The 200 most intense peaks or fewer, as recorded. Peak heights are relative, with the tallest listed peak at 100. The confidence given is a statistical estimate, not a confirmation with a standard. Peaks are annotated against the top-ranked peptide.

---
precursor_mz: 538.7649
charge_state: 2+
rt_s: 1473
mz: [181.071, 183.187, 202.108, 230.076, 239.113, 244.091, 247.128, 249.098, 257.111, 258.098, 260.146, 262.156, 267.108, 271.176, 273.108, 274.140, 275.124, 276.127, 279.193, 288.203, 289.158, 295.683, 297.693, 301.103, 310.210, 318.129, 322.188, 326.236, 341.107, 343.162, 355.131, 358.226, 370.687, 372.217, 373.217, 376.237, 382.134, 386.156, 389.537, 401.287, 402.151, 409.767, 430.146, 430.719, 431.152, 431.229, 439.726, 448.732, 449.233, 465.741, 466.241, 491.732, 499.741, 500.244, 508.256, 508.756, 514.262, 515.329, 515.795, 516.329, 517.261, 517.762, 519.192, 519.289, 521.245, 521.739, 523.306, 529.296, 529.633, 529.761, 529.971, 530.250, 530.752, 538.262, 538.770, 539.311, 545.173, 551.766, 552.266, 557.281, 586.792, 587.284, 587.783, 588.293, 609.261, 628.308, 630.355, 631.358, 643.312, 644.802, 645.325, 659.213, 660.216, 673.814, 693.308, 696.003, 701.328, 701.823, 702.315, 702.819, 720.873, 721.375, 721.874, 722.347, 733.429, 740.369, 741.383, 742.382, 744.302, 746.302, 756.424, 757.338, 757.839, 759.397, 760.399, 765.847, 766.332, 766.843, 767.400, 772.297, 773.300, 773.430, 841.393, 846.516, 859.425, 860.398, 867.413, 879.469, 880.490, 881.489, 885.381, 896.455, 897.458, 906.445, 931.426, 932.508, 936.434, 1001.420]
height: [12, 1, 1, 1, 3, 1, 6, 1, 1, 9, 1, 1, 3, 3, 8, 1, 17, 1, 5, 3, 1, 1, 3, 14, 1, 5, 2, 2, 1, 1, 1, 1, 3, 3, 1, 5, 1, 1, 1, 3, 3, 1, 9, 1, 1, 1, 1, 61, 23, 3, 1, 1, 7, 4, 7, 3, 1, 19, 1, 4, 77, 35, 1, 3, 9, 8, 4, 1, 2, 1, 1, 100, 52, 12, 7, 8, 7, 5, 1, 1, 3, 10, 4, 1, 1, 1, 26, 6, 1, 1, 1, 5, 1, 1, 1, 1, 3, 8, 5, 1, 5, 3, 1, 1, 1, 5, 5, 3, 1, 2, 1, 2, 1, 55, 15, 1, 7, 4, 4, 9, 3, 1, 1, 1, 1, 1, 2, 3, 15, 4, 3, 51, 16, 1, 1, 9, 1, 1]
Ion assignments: 288.20 [y2 +LR], 401.29 [y3 +L], 515.33 [y4 +N], 630.36 [y5 +D], 759.40 [y6 +E], 896.46 [y7 +H], 448.73 [y7²⁺], 181.07 [b1 +(carb)-H], 318.13 [b2 +H], 271.18 [y2-NH3], 741.38 [y6-H2O], 439.73 [y7-H2O²⁺], 659.21 [b5-NH3], 772.30 [b6-NH3], 885.38 [b7-NH3], 529.76 [prec-H2O²⁺], 530.25 [prec-NH3²⁺], 230.08 [int DN], 239.11 [int HE-CO], 249.10 [int HE-H2O], 267.11 [int HE], 343.16 [int DNL], 382.13 [int HED], 449.23 [y7²⁺ iso1], 516.33 [y4 iso1], 530.75 [prec-NH3²⁺ iso1], 631.36 [y5 iso1], 660.22 [b5-NH3 iso1], 742.38 [y6-H2O iso1], 760.40 [y6 iso1], 773.30 [b6-NH3 iso1], 897.46 [y7 iso1]
Putative IDs:
1. (carb)-HHEDNLLR (prob. 0.99)
PTMs: carbamylation on the N-terminus
Calculated monoisotopic mass: 1075.5159 Da
Precursor mass error: -0.6 ppm
Bonds covered: 6 of 7
Protein match: U5 small nuclear ribonucleoprotein 200 kDa helicase (SNRNP200, O75643)
Organism: Homo sapiens
Observed mass: 1075.515 Da
Stretches of unproven order: L7-R8

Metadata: organism=Homo sapiens. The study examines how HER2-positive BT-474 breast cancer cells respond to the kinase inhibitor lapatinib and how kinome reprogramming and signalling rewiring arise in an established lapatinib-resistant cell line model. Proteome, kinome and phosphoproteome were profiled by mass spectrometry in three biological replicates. Recorded for this sample: strain: BT-474; material: cultured breast cancer cells; extract: full proteome, hydrophilic strong anion exchange fractionation; fraction: 11. Digestion enzyme: trypsin. Fragmentation: HCD.